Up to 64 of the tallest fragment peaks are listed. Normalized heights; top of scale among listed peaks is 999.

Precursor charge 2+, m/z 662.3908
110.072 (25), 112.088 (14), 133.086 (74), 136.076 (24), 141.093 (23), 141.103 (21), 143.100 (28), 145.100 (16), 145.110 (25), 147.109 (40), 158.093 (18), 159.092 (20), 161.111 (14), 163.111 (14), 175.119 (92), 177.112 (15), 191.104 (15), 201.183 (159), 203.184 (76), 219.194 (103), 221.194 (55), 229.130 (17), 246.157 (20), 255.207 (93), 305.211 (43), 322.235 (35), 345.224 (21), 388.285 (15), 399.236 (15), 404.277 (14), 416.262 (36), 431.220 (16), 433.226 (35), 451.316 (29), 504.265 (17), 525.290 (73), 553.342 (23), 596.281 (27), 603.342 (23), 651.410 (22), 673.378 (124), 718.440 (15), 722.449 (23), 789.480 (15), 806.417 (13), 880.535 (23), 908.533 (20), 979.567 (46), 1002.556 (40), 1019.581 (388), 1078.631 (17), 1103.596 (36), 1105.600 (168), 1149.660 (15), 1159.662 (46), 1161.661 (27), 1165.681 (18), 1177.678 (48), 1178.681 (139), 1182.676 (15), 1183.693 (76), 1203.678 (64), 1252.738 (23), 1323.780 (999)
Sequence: AFK[iTRAQ8plex]AWAVAR [0.90]
Modifications: an iTRAQ 8-plex tag on K3 | Formula: C56[13C]7H98N17[15N]O13 | Error: -7.2 ppm | Share of listed intensity explained: 42% | Organism: Homo sapiens | Neutral mass: 1322.767 Da
Peak identities: {"175.119": "y1", "246.157": "y2", "345.224": "y3", "416.262": "y4", "673.378": "y6", "553.342": "y7²⁺", "1252.738": "y8", "651.410": "b3", "722.449": "b4", "908.533": "b5", "979.567": "b6", "1078.631": "b7", "1149.660": "b8", "158.093": "y1-NH3", "229.130": "y2-NH3", "399.236": "y4-NH3", "880.535": "a5", "1323.780": "prec", "112.088": "R-NH3 immonium", "159.092": "W immonium", "305.211": "cleaved tag"}

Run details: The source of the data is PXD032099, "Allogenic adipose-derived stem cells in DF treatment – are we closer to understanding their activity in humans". Material from Homo sapiens was analysed. Conditions of this sample: material: wound scraping; clinical group: neuropathic diabetic foot ulcer. Digestion of the proteins employed trypsin. The instrument was Q Exactive. The peak lists were processed by MaxQuant, which moves fragments of known charge to their 1+ m/z.